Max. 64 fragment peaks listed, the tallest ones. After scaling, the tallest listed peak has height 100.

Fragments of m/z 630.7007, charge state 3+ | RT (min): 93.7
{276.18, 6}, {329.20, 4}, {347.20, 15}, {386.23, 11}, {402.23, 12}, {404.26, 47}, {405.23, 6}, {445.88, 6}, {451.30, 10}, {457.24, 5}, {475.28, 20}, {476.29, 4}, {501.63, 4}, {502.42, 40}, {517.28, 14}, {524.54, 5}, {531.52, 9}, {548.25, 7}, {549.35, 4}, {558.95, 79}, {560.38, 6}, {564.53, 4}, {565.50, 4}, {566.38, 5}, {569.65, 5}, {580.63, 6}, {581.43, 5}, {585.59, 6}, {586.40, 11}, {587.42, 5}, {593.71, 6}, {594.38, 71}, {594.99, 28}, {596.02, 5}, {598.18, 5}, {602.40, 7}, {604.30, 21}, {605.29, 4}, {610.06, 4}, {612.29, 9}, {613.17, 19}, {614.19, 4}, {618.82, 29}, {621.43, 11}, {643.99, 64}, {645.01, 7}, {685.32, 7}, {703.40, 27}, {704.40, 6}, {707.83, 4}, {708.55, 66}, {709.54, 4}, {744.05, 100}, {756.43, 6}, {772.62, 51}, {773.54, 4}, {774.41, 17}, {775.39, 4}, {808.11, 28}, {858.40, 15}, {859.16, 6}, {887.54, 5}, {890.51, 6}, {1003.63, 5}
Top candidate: (tmtpro)-LTLEELLAVEAGATR - firm
PTMs: a TMTpro tag on the N-terminus
Theoretical neutral mass: 1889.0794 Da
Precursor mass error: +0.4 ppm
Explained intensity: 72%
Taxon: Homo sapiens
Neutral mass: 1889.080 Da
Order not shown by the fragments: L1-E4
Peak annotations:
m/z 276.18: y2+
m/z 329.20: y3-H2O+
m/z 347.20: y3+
m/z 386.23: y4-H2O+
m/z 404.26: y4+
m/z 405.23: y4+ isotope
m/z 457.24: y5-H2O+
m/z 475.28: y5+
m/z 476.29: y5+ isotope
m/z 502.42: b6++
m/z 558.95: b7++
m/z 565.50: y11++
m/z 594.38: b8++
m/z 604.30: y6+
m/z 605.29: y6+ isotope
m/z 643.99: b9++
m/z 703.40: y7+
m/z 704.40: y7+ isotope
m/z 708.55: b10++
m/z 744.05: b11++
m/z 756.43: y8-H2O+
m/z 772.62: b12++
m/z 774.41: y8+
m/z 775.39: y8+ isotope
m/z 808.11: b13++
m/z 858.40: b14++
m/z 887.54: y9+
m/z 890.51: b5+
m/z 1003.63: b6+

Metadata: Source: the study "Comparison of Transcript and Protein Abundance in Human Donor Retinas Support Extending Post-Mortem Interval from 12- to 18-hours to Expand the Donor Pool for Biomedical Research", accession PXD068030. Derived from Homo sapiens. The study tested whether extending the post-mortem interval from 12 to 18 hours changes transcript and protein abundance in human donor retinas. Paired eyes from 7 donors were used: the right eye retina was preserved at 12 hours and the left eye at 18 hours. Proteins were measured by TMTpro 16-plex quantitative proteomics, with all samples in one multiplex split into high-pH fractions. Sample conditions: material: retina (macular punch inferior to fovea); mixed in multiplex: post-mortem interval 12 h and 18 h, 7 donors; fraction: high pH fraction 27% acetonitrile. Proteins were cut into peptides with trypsin. MS instrument: Orbitrap Eclipse | fragmentation: CID. Low-resolution MS/MS; allow 0.5 m/z on fragment masses.